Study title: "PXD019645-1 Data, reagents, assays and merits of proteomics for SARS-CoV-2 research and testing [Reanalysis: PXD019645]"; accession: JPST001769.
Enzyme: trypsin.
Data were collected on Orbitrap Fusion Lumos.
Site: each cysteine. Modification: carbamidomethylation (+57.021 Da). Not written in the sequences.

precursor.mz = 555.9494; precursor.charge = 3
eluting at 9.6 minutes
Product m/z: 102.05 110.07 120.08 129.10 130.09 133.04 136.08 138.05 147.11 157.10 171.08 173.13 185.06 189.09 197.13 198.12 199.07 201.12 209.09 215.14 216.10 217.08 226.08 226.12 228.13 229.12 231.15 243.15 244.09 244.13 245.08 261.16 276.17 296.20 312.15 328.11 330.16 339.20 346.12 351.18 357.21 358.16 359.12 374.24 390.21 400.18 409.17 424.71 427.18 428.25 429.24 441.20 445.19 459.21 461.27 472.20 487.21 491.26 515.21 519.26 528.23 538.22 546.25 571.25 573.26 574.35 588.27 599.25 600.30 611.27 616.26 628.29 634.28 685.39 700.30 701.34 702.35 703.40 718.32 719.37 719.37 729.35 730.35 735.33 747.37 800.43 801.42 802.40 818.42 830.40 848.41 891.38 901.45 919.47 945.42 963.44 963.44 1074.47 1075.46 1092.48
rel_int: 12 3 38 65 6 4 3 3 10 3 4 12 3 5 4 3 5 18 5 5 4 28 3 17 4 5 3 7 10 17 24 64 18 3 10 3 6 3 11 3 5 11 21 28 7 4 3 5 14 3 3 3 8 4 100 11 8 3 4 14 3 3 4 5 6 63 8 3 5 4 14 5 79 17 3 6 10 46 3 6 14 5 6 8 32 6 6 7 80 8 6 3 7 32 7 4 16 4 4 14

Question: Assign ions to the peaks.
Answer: 147.11 y1+, 261.16 y2+, 374.24 y3+, 461.27 y4+, 574.35 y5+, 703.40 y6+, 818.42 y7+, 919.47 y8+, 276.17 b2+, 390.21 b3+, 519.26 b4+, 634.28 b5+, 747.37 b6+, 848.41 b7+, 424.71 b7++, 963.44 b8+, 1092.48 b9+, 129.10 y1-H2O+, 130.09 y1-NH3+, 243.15 y2-H2O+, 244.13 y2-NH3+, 357.21 y3-NH3+, 685.39 y6-H2O+, 901.45 y8-H2O+, 729.35 b6-H2O+, 830.40 b7-H2O+, 1074.47 b9-H2O+, 1075.46 b9-NH3+, 491.26 a4+, 719.37 a6+, 173.13 int LS-CO, 189.09 int TD-CO, 197.13 int LT-H2O, 199.07 int TD-H2O, 201.12 int LS, 215.14 int LT, 216.10 int NE-CO, 217.08 int TD, 226.08 int NE-H2O, 228.13 int LN, 229.12 int DL, 244.09 int NE, 245.08 int ED, 312.15 int DLT-H2O, 328.11 int TDE-H2O, 330.16 int DLT, 346.12 int TDE, 358.16 int EDL, 359.12 int NED, 428.25 int LSLN, 445.19 int DLTD, 472.20 int NEDL, 487.21 int KNED, 102.05 imm E, 120.08 imm F

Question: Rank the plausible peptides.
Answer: FKNEDLTDELSLNK
Estimated confidence: secure, 99%
Other possibilities: nothing close

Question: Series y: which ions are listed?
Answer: y1, y2, y3, y4, y5, y6, y7 and y8.

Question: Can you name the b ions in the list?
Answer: b2, b3, b4, b5, b6, b7, b8 and b9.